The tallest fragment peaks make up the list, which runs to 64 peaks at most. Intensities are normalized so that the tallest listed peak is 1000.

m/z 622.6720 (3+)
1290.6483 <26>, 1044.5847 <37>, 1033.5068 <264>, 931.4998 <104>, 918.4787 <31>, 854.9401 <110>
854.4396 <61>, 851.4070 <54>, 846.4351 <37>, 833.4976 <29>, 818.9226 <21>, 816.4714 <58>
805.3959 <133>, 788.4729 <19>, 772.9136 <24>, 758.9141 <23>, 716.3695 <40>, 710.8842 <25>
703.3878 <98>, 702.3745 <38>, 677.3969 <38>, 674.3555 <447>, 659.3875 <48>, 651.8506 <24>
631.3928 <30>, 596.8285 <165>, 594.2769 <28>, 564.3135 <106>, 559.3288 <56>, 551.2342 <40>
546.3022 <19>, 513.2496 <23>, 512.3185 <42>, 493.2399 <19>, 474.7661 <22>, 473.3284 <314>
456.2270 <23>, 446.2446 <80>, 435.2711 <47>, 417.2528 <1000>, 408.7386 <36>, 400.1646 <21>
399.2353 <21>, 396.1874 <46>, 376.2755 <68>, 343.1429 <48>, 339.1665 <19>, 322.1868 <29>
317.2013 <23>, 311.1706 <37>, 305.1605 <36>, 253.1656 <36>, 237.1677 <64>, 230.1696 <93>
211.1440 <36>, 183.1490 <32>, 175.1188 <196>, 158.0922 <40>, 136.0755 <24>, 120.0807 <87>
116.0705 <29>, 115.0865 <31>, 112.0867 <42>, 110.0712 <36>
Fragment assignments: {"y1 +R": 175.1188, "y2 +F": 322.1868, "y3 +I": 435.2711, "y4 +E": 564.3135, "y6 +IR": 833.4976, "y6++": 417.2528, "y7++ +D": 474.7661, "y9++ +ML": 596.8285, "y11++ +LD": 710.8842, "b1 +[+229.1629]-S": 317.2013, "b2 +E": 446.2446, "b3 +L": 559.3288, "b4 +D": 674.3555, "b5 +M": 805.3959, "b6 +L": 918.4787, "b7 +D": 1033.5068, "b9++ +IR": 651.8506, "b10++ +E": 716.3695, "b11++ +I": 772.9136, "y1-NH3": 158.0922, "y2-NH3": 305.1605, "y4-H2O": 546.3022, "y5-NH3": 703.3878, "y6-NH3": 816.4714, "y6-NH3++": 408.7386, "y7-NH3": 931.4998, "y8-NH3": 1044.5847, "y10-NH3": 1290.6483, "y11-NH3++": 702.3745, "IRE internal": 399.2353, "IREI internal": 512.3185, "immonium R-NH3": 112.0867, "immonium F": 120.0807, "cleaved tag": 230.1696}
Likeliest peptide: [+229.1629]-SELDMLDIREIFR (prob. 99%)
Modified residues: a TMT 6/10/11-plex tag on the N-terminus
Formula: C79[13C]4H137N20[15N]O25S
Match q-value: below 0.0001
Observed mass: 1864.994 Da
Residues whose order the peaks leave open: I8-R9

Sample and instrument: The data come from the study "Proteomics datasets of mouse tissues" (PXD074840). The sample originates from Mus musculus. Experimental condition: strain: C57BL/6N; sex: male and female mixed in TMT set. Digest: trypsin. MS/MS on Orbitrap Exploris 240, fragmentation by HCD.